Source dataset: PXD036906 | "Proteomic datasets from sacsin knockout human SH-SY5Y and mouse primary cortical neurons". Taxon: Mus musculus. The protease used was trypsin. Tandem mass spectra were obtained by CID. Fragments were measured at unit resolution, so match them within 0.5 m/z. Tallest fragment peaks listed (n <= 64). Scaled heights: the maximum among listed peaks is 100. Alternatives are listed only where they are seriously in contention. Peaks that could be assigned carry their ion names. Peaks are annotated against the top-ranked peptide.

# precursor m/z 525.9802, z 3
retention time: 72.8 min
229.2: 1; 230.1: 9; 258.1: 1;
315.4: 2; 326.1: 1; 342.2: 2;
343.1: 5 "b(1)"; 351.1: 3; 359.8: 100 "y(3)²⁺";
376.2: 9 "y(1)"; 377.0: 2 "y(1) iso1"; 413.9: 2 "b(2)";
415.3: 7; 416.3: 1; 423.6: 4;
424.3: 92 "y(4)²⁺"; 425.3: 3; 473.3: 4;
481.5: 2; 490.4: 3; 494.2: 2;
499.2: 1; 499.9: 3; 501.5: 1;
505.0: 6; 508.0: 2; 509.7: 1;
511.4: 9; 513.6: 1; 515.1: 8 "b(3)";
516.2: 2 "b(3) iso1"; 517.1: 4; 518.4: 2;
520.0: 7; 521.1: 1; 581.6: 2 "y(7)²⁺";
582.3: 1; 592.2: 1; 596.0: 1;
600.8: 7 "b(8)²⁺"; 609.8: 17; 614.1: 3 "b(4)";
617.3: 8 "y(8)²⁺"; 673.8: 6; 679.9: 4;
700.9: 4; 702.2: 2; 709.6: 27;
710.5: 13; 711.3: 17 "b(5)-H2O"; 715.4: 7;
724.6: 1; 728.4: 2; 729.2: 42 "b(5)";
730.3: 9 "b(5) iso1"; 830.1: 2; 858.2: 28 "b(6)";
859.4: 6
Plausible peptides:
- (+229.16)-LATVDEWRK(+229.16) (confidence 0.99)
Mods: a TMT 6/10/11-plex tag on the N-terminus and a TMT 6/10/11-plex tag on K9 | Elemental formula: C66[13C]8H120N16[15N]2O19 | Calculated monoisotopic mass: 1574.9186 Da | Mass error: +0.1 ppm | Share of listed intensity explained: 65% | Bonds covered: 7 of 8 | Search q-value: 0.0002 | From protein: N-acylneuraminate cytidylyltransferase (Cmas, Q99KK2) | Location: 349-357 | Observed mass: 1574.919 Da | Order not shown by the fragments: W7-R8